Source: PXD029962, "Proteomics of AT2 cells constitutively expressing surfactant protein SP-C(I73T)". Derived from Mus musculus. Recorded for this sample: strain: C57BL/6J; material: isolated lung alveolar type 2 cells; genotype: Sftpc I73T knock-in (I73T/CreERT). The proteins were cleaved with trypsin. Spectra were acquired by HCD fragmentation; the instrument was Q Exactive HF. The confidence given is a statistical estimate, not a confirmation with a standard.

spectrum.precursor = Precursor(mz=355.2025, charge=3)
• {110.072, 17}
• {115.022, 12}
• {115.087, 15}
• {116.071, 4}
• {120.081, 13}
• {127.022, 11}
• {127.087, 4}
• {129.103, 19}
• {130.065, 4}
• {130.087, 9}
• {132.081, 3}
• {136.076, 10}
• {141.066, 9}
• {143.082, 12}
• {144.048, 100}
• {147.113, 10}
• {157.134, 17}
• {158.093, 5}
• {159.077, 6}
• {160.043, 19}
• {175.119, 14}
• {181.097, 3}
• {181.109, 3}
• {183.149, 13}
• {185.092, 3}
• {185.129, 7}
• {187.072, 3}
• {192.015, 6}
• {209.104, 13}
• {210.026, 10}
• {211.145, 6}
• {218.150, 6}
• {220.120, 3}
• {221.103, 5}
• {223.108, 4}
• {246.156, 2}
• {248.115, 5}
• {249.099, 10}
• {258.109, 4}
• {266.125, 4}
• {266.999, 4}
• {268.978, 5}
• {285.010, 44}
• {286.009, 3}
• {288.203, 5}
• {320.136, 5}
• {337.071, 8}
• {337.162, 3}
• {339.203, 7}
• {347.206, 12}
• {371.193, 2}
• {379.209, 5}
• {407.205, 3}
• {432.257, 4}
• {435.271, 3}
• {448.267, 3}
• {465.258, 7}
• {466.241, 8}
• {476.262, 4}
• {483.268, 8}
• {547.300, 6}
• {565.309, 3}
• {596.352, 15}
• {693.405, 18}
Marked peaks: 110.072 Imm-H | 129.103 y1-H2O | 130.087 y1-NH3 | 147.113 y1 | 157.134 a2 | 185.129 b2 | 218.150 y2 | 258.109 int AAD | 337.162 int QHA | 339.203 int PLQ | 347.206 y6^2+ | 371.193 b4 | 379.209 int LQH | 465.258 y4-H2O | 466.241 y4-NH3 | 476.262 int PLQH | 483.268 y4 | 547.300 int PLQHA | 596.352 y5 | 693.405 y6
Assignment: LAADPLQHAK, probability 0.99
Modified residues: none; Formula: C47H78N14O14; Precursor mass error: +3.3 ppm; Bonds covered: 6 of 9; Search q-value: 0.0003; Protein: Nesprin-2 (Syne2, Q6ZWQ0); Protein positions: 4744-4753; Precursor neutral mass: 1062.586 Da; Order taken from the database: L1-A2, A3-D4, Q7-H8